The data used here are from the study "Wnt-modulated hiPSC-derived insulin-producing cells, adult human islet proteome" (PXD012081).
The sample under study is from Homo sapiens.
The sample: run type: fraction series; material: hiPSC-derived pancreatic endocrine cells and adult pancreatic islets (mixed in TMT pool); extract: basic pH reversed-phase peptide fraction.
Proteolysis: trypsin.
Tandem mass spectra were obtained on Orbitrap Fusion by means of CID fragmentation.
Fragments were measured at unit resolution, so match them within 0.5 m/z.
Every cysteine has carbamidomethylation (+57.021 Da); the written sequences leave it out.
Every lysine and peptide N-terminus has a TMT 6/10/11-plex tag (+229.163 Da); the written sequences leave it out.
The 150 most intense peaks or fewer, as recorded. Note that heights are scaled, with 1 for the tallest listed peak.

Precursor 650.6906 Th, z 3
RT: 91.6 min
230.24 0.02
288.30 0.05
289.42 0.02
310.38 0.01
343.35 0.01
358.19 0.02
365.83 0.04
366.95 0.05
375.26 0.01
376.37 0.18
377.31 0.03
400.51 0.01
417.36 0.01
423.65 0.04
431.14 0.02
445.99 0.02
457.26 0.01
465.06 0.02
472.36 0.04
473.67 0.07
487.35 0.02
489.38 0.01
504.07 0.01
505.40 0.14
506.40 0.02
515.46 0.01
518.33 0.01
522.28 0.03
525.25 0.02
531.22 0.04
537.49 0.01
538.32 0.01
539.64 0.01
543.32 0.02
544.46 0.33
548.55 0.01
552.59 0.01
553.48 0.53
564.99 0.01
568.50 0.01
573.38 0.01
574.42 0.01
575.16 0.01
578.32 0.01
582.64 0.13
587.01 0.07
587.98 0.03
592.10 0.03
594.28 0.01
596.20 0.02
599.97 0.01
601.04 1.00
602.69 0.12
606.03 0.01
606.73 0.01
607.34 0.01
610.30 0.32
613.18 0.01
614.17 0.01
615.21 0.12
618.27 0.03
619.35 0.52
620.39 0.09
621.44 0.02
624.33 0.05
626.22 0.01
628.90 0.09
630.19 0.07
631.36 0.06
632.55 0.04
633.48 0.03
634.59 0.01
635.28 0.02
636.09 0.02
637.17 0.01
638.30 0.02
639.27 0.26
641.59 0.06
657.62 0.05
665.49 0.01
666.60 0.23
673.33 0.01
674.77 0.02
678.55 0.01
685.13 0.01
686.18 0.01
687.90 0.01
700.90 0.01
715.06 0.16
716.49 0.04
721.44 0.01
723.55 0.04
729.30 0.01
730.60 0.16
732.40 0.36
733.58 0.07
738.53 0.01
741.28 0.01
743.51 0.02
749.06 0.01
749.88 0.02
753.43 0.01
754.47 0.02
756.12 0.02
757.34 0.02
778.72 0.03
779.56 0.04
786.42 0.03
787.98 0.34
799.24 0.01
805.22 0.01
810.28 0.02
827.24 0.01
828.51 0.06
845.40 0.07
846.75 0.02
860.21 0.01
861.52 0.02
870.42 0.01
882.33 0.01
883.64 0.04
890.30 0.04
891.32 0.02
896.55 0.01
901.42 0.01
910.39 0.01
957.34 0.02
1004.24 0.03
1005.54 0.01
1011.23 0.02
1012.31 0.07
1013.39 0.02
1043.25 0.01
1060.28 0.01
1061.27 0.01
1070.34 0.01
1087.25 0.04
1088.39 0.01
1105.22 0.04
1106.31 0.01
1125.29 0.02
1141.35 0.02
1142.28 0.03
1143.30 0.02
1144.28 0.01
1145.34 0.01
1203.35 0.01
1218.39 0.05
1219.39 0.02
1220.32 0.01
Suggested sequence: AGCIVCNTLINEK [99%]
Molecular formula: C77[13C]8H146N20[15N]2O25S2 | Theoretical neutral mass: 1949.0480 Da | Explained intensity: 56% | Cleavages seen: 6 of 12 | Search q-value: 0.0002 | Protein: Galectin-8 (LGALS8, O00214) | Residues: 73-85 | Protein's organism: Homo sapiens | Order taken from the database: A1-V5, C6-T8
Interpreted peaks: b9-H2O^2 = 601.04; b8^2 = 553.48; y3 = 619.35; y4 = 732.40; b12^2 = 787.98; b8-H2O^2 = 544.46; b9^2 = 610.30; b10^2 = 666.60; y1 = 376.37; b5 = 730.60; y2 = 505.40; y3 iso1 = 620.39; y5 = 845.40; y4 iso1 = 733.58; y5-NH3 = 828.51; b11^2 = 723.55; y1 iso1 = 377.31; y2 iso1 = 506.40